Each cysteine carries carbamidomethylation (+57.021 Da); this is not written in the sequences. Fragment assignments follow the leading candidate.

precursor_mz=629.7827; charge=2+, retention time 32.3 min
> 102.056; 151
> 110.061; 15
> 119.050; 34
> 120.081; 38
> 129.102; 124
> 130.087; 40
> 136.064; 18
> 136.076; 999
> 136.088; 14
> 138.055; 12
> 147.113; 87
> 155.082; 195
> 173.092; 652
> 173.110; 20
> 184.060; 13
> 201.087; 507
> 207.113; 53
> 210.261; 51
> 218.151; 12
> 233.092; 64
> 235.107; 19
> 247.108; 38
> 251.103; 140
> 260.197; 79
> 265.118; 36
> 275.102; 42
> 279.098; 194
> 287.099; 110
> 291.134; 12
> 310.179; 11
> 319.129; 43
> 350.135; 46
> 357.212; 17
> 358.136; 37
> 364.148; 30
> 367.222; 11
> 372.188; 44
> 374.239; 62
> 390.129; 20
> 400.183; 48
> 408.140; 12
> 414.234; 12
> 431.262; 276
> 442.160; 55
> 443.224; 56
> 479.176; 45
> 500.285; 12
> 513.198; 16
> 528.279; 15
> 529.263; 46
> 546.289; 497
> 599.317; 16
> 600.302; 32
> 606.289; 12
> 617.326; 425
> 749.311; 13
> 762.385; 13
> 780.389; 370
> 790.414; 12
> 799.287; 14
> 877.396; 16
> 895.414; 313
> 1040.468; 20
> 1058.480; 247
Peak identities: 102.056 is immonium E; 129.102 is y1-H2O+; 130.087 is y1-NH3+; 136.076 is immonium Y; 147.113 is y1+; 173.092 is a2+; 201.087 is b2+; 207.113 is internal YA-CO; 235.107 is internal YA; 251.103 is internal YD-CO; 260.197 is y2+; 279.098 is internal YD; 287.099 is internal N[+0.9840]GN; 350.135 is internal DYA; 357.212 is y3-NH3+; 358.136 is internal AN[+0.9840]GN; 364.148 is b3+; 374.239 is y3+; 390.129 is internal EYD-H2O; 400.183 is internal N[+0.9840]GNI; 408.140 is internal EYD; 414.234 is y4-NH3+; 431.262 is y4+; 442.160 is internal YDY; 479.176 is b4+; 513.198 is internal YDYA; 529.263 is y5-NH3+; 546.289 is y5+; 600.302 is y6-NH3+; 617.326 is y6+; 780.389 is y7+; 895.414 is y8+; 1040.468 is y9-H2O+; 1058.480 is y9+
ID: AEYDYAN[+0.9840]GNIK (prob. 99%)
Molecular formula: C55H79N13O21; Monoisotopic mass: 1257.5513 Da; Share of listed intensity explained: 86%; Taxon: Clostridioides difficile

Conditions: Source organism: Clostridioides difficile 630. Experimental condition: strain: 630; material: spores; extract: total spore proteins, urea 8 M. Enzyme used for proteolysis: trypsin. Fragmentation by HCD; spectra measured on Q Exactive HF.